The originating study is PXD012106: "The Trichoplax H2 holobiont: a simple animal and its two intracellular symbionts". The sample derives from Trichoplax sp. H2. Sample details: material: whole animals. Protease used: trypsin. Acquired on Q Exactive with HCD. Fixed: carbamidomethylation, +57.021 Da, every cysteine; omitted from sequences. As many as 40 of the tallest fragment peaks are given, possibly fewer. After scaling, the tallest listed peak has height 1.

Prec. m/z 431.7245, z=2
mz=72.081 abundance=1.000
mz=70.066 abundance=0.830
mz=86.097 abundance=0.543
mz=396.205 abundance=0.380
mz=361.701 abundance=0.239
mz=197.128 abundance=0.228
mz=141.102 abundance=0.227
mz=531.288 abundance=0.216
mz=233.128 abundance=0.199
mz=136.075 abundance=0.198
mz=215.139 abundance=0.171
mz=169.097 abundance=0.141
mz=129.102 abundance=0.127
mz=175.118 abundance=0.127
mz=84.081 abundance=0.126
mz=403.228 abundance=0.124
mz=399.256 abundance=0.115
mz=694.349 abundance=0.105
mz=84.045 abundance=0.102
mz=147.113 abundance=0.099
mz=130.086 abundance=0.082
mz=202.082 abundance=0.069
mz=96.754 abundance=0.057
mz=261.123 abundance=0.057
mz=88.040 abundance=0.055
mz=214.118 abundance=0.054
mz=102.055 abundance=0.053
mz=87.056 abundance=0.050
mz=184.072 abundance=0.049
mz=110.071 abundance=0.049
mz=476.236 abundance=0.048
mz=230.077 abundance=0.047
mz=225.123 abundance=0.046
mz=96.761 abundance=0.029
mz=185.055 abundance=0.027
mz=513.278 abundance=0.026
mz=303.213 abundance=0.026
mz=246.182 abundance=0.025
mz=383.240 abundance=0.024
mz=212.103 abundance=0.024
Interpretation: APYQVER 99%
Modifications: none | Share of listed intensity explained: 61% | Measured neutral mass: 861.434 Da
Fragment matches: immonium V at 72.08, immonium P at 70.07, y6 2+ at 396.21, a2 at 141.10, y4 at 531.29, internal PY-CO at 233.13, immonium Y at 136.08, b2 at 169.10, y1 at 175.12, y3 at 403.23, y5 at 694.35, immonium E-H2O at 84.05, internal PY at 261.12, immonium E at 102.06, y4-H2O at 513.28